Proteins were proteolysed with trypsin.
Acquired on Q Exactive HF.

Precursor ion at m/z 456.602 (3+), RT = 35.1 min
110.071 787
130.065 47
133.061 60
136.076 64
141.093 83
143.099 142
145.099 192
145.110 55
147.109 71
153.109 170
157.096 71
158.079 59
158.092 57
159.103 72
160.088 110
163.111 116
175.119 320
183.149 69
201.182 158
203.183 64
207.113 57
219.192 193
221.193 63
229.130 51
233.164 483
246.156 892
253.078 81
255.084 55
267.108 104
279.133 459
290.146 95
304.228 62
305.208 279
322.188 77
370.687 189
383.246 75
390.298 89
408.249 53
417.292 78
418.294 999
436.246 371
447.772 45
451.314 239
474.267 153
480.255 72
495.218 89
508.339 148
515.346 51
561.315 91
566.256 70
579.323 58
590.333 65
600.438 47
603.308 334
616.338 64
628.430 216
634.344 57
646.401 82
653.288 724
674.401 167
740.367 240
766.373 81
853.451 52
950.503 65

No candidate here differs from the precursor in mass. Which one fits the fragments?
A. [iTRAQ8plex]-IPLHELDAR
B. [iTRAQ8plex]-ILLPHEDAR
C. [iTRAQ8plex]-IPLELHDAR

Answer: A

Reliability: 99%
Interpreted peaks: 110.07 Imm-H, 158.09 y1-NH3, 175.12 y1, 229.13 y2-NH3, 246.16 y2, 267.11 HE internal, 370.69 y6(2+), 383.25 b4(2+), 390.30 a1, 418.29 b1, 447.77 b5(2+), 474.27 y4, 495.22 HELD internal, 515.35 b2, 590.33 PLHEL internal, 600.44 a3, 603.31 y5, 628.43 b3, 740.37 y6, 853.45 y7, 950.50 y8